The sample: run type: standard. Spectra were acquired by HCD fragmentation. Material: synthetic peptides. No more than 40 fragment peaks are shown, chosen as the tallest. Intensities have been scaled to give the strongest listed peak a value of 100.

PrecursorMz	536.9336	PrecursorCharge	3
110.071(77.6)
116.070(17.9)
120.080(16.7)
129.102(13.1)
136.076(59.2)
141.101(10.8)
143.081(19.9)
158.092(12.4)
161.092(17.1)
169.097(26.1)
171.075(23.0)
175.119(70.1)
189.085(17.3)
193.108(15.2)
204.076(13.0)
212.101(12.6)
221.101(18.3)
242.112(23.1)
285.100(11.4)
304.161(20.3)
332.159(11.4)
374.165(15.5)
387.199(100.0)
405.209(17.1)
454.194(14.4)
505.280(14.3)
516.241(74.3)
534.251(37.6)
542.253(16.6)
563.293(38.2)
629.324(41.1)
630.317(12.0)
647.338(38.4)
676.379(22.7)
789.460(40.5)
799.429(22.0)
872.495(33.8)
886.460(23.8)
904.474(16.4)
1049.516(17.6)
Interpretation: STANPAYSGLLETER
ID confidence: confident, 99%
PTMs: none; Elemental formula: C68H109N19O26; Calculated mass: 1607.7791 Da; Share of listed intensity explained: 67%; Bonds covered: 9 of 14; Measured neutral mass: 1607.779 Da
Ion assignments: 136.076 [Imm-Y] | 141.101 [internal-PA-CO] | 158.092 [y1-NH3] | 161.092 [a2] | 169.097 [internal-PA] | 171.075 [b2-H2O] | 175.119 [y1] | 189.085 [b2] | 212.101 [internal-NP] | 242.112 [b3-H2O] | 304.161 [y2] | 332.159 [internal-PAY] | 374.165 [b4] | 387.199 [y3-H2O] | 405.209 [y3] | 454.194 [b5-NH3] | 516.241 [y4-H2O] | 534.251 [y4] | 542.253 [b6] | 629.324 [y5-H2O] | 647.338 [y5] | 799.429 [y7-H2O] | 886.460 [y8-H2O] | 904.474 [y8] | 1049.516 [y9-H2O]